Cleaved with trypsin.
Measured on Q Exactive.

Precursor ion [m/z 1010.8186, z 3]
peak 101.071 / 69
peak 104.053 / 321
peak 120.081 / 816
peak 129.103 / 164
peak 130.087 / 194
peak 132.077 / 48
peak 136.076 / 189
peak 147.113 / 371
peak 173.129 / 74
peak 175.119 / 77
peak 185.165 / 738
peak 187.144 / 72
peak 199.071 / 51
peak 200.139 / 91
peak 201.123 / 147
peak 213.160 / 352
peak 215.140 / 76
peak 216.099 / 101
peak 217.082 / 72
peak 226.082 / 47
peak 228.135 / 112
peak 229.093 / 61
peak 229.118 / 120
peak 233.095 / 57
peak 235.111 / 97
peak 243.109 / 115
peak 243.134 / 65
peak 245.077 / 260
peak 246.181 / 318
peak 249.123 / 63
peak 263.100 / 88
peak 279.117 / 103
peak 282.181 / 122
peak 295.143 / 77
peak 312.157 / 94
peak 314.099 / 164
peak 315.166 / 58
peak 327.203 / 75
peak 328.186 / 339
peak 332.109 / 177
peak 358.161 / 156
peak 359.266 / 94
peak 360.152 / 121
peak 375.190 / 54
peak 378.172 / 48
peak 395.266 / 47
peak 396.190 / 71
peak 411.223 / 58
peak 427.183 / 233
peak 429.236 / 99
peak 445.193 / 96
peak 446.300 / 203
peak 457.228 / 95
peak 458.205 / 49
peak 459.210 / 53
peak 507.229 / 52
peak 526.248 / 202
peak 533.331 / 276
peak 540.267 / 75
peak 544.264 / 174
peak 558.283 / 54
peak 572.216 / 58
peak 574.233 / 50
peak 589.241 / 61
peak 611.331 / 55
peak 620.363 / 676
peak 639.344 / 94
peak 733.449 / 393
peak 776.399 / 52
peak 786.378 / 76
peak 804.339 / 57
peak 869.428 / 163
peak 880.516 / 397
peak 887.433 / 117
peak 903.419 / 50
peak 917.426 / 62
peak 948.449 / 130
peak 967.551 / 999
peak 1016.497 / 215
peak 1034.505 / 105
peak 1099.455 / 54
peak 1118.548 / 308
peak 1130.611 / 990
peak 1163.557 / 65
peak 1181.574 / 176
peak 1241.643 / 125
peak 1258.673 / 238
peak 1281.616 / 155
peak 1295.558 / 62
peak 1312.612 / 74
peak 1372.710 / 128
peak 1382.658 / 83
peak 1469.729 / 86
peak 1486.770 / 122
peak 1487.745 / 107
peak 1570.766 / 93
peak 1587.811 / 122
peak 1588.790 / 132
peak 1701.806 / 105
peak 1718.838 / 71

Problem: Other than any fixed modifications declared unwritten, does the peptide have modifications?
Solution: No reportable modification.

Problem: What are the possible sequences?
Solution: VLDESIETFFMMTNNQYSFLSSSIVK
Estimated confidence: almost certain, 99%

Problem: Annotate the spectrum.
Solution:
immonium Q: 101.071
immonium M: 104.053
immonium F: 120.081
y1-18: 129.103
y1-17: 130.087
immonium Y: 136.076
y1: 147.113
internal-SI-28: 173.129
a2: 185.165
internal-ES-18: 199.071
internal-SI: 201.123
b2: 213.160
y4-17^2+: 215.140
internal-TN: 216.099
internal-ES: 217.082
internal-NN: 229.093
internal-LD: 229.118
internal-MT: 233.095
internal-NQ: 243.109
internal-IE: 243.134
internal-DE: 245.077
y2: 246.181
internal-TF: 249.123
internal-FM: 279.117
internal-FF: 295.143
internal-DES-18: 314.099
b3: 328.186
internal-DES: 332.109
internal-LDE: 358.161
y3: 359.266
internal-LSSS: 375.190
internal-TFF: 396.190
a4: 429.236
internal-LDES: 445.193
y4: 446.300
b4: 457.228
internal-ESIE: 459.210
b5-18: 526.248
y5: 533.331
b5: 544.264
y6: 620.363
b6-18: 639.344
y7: 733.449
b7: 786.378
b8-18: 869.428
y8: 880.516
b8: 887.433
y9: 967.551
b9-18: 1016.497
b9: 1034.505
y10: 1130.611
b10-18: 1163.557
b10: 1181.574
y11-17: 1241.643
y11: 1258.673
b11: 1312.612
y12: 1372.710
y13-17: 1469.729
y13: 1486.770
y14-17: 1570.766
y14: 1587.811
y15-17: 1701.806
y15: 1718.838

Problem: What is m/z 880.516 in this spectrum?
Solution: You are looking at y8 at m/z 880.516, which corresponds to the last 8 residues (FLSSSIVK), charge 1+.

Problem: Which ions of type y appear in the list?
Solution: y1, y2, y3, y4, y5, y6, y7, y8, y9, y10, y11, y12, y13, y14 and y15.